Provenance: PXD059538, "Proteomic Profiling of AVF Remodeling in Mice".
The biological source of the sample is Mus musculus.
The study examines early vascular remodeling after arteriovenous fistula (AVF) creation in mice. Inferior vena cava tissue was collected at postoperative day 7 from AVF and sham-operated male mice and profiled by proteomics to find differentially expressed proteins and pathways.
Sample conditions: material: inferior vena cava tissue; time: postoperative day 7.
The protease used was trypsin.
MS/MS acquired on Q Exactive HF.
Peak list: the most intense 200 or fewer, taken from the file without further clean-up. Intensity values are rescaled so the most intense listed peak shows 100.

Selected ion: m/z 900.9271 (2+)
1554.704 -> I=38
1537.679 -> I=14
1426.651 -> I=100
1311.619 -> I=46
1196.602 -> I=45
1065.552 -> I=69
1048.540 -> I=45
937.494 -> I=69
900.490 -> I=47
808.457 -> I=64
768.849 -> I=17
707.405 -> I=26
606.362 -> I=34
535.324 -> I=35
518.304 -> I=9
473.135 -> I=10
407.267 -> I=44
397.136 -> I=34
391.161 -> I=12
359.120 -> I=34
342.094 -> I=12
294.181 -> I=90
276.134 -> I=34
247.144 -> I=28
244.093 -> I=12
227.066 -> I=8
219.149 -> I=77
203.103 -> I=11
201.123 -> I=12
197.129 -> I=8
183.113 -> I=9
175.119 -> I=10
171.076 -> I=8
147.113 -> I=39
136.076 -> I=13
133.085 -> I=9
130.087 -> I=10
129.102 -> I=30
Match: VFQDDMQETTAQIFK (prob. 99%)
Modifications: none
Molecular formula: C79H121N19O27S
Calculated monoisotopic mass: 1799.8400 Da
Mass error: -0.2 ppm
Bonds covered: 13 of 14
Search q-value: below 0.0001
From protein: Multimerin-1 (Mmrn1, B2RPV6)
Protein positions: 381-395
Observed mass: 1799.840 Da
Order not shown by the fragments: V1-F2
Annotation: 147.11 is y1 | 294.18 is y2 | 407.27 is y3 | 535.32 is y4 | 606.36 is y5 | 707.41 is y6 | 808.46 is y7 | 937.49 is y8 | 1065.55 is y9 | 1196.60 is y10 | 1311.62 is y11 | 1426.65 is y12 | 1554.70 is y13 | 247.14 is b2 | 129.10 is y1-H2O | 130.09 is y1-NH3 | 518.30 is y4-NH3 | 1048.54 is y9-NH3 | 1537.68 is y13-NH3 | 768.85 is y13-H2O(2+) | 219.15 is a2 | 203.10 is internal TT | 244.09 is internal QD | 276.13 is internal FQ | 359.12 is internal QDD | 391.16 is internal FQD